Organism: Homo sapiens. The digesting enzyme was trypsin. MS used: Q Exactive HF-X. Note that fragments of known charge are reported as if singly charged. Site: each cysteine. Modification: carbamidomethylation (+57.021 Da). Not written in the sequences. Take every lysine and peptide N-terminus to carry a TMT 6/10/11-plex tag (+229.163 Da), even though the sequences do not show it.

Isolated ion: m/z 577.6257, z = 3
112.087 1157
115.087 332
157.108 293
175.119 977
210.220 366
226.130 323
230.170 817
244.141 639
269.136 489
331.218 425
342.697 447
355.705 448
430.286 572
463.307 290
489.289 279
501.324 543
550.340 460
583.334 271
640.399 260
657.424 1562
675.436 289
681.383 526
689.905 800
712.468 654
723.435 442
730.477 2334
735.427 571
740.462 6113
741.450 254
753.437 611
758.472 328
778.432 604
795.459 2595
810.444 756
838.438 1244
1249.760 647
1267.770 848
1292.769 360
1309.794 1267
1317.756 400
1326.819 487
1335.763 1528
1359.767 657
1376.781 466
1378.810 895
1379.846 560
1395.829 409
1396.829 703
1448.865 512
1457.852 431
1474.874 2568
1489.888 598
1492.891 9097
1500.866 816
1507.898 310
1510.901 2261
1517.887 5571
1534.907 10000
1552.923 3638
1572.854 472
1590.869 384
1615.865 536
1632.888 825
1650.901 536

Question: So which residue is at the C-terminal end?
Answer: Arginine, written R.

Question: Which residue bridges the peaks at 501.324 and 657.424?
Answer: A residue mass of 156.101, that of arginine (R), matches the observed gap of 156.100.

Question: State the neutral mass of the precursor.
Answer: The neutral mass is 1729.855 Da, from (m/z − 1.00728) × 3.

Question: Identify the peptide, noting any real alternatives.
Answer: TVART[Phospho]PLGQRS[Phospho]R (almost certain, 99%)

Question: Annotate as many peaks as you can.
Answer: y_1 (175.119), b_1 (331.218), b_2 (430.286), b_3 (501.324), b_4 (657.424), b_5 (838.438), y_1-18 (157.108), y_2-98 (244.141), y_7-98 (795.459), b_4-17 (640.399), b_5-98 (740.462), a_5 (810.444), immonium R-17 (112.087), cleaved tag (230.170)

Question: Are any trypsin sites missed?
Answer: The number of missed sites is 2: after R4 and R10.

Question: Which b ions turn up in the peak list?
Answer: b1, b2, b3, b4 and b5.

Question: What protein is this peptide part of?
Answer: Serine/arginine repetitive matrix protein 2 (SRRM2, Q9UQ35), residues 1527 to 1538.

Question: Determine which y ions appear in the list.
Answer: y1.